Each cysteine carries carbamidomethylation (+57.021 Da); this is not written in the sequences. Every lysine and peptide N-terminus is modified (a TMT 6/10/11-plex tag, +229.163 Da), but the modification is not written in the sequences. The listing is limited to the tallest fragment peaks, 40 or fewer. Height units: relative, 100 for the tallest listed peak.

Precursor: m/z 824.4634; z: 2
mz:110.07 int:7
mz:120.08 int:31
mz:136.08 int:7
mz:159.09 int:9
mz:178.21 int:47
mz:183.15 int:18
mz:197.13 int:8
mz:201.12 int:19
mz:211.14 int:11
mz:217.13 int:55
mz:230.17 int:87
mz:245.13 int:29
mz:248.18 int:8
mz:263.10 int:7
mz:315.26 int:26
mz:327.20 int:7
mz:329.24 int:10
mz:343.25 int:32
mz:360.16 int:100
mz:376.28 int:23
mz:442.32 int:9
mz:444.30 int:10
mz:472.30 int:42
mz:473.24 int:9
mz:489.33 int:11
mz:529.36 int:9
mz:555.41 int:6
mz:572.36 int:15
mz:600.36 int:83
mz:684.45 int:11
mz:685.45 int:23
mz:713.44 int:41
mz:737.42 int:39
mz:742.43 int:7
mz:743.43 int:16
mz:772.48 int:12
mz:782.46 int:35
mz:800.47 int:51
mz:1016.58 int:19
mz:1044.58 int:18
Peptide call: IEQLSPFPFDLL
Reliability: 80%
Alternatives: LEQISPFPFDLI, probability 20%
Leucine and isoleucine cannot be told apart here.
Measured neutral mass: 1646.912 Da
Fragment annotation (best match):
360.16: internal PFD
230.17: cleaved tag
600.36: b3
800.47: b5
472.30: b2
713.44: b4
782.46: b5-18
343.25: b1
120.08: Imm-F
315.26: a1
685.45: a4
572.36: a3
772.48: a5
444.30: a2
473.24: internal PFDL

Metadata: The sample was prepared from Mus musculus. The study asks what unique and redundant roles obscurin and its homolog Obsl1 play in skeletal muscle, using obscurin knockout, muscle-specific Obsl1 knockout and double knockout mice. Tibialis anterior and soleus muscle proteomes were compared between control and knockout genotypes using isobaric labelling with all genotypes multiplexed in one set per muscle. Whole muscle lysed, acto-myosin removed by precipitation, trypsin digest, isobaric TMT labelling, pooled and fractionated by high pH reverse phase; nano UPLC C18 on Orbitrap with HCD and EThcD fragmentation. Recorded for this sample: run type: fraction series; material: soleus muscle. Proteolysis: trypsin. Which instrument and fragmentation? LTQ Orbitrap Elite and HCD.